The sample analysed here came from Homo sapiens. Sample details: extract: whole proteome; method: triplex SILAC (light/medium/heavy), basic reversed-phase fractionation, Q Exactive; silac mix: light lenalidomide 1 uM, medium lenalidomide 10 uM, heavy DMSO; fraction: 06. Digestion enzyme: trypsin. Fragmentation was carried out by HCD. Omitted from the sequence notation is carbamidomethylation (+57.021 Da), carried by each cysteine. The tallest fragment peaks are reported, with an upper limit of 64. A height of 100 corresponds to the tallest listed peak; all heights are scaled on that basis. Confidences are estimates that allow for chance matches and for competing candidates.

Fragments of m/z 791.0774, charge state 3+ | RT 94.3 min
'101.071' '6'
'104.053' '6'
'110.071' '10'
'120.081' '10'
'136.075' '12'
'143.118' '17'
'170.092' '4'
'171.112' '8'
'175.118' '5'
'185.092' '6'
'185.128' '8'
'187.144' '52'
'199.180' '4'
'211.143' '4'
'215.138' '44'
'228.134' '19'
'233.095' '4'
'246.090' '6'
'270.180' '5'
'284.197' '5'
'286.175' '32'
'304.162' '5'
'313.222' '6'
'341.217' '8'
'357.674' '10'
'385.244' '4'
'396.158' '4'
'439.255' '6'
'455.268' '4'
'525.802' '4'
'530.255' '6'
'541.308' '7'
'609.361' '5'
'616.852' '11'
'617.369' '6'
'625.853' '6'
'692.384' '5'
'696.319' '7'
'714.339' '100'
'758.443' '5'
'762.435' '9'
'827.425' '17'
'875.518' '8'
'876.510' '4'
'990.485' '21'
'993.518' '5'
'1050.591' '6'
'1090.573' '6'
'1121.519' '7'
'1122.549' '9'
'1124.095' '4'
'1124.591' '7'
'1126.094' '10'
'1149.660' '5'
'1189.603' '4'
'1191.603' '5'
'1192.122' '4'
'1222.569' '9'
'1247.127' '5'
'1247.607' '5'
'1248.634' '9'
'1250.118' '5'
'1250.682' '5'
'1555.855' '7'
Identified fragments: [(175.118, "y1"), (304.162, "y2"), (530.255, "y4"), (714.339, "y6"), (357.674, "y6++"), (827.425, "y7"), (990.485, "y8"), (1121.519, "y9"), (1222.569, "y10"), (541.308, "b5"), (1050.591, "b10"), (525.802, "b10++"), (1149.660, "b11"), (625.853, "b12++"), (616.852, "b12-H2O++"), (396.158, "internal TMY"), (439.255, "internal PLLD"), (609.361, "internal PLLDAV"), (101.071, "Q immonium"), (104.053, "M immonium"), (136.075, "Y immonium")]
Interpretation: NKGIQPLLDAVTMYLPSPEER (confidence 0.99)
Chemical formula: C105H171N27O33S | Calculated monoisotopic mass: 2370.2253 Da | Mass error: -6.3 ppm | Explained intensity: 40% | Bonds covered: 10 of 20 | Source protein: Ribosome-releasing factor 2, mitochondrial (GFM2, Q969S9) | Protein positions: 335-355